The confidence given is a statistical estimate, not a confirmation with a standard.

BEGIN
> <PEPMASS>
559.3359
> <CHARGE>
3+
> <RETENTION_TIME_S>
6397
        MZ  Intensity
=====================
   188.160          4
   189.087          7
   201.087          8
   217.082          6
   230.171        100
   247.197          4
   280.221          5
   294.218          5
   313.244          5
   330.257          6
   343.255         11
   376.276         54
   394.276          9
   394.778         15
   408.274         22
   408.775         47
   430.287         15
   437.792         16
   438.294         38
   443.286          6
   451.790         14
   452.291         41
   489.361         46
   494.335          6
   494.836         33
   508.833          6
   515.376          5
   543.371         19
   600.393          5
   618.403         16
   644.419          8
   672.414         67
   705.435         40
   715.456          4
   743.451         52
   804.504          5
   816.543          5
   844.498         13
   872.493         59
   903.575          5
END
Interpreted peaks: 189.087 int. SE-CO; 201.087 int. EA; 217.082 int. SE; 230.171 whole tag; 343.255 b1; 376.276 y1; 430.287 b2; 489.361 y2; 515.376 a3; 543.371 b3; 600.393 y3-H2O; 618.403 y3; 644.419 a4; 672.414 b4; 705.435 y4; 715.456 a5; 743.451 b5; 804.504 y5; 844.498 a6; 872.493 b6
First choice: (tmt)-LSLEAEVSELK(tmt)
How sure: 99%
Modified residues: a TMT 6/10/11-plex tag on the N-terminus and a TMT 6/10/11-plex tag on K11 | Elemental formula: C69[13C]8H132N14[15N]2O24 | Calculated monoisotopic mass: 1674.9809 Da | Error: +2.9 ppm | Protein: Myosin-14 (Myh14, Q6URW6) | Measured neutral mass: 1674.986 Da | Stretches of unproven order: none

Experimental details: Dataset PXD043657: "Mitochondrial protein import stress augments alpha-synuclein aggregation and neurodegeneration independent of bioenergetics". The sample under study is from Mus musculus. The sample: material: spinal cord, Triton X-100 insoluble fraction; extract: 0.5% Triton X-100 insoluble fraction. The enzyme used for digestion was trypsin. What were the spectra measured on? Orbitrap Fusion Lumos.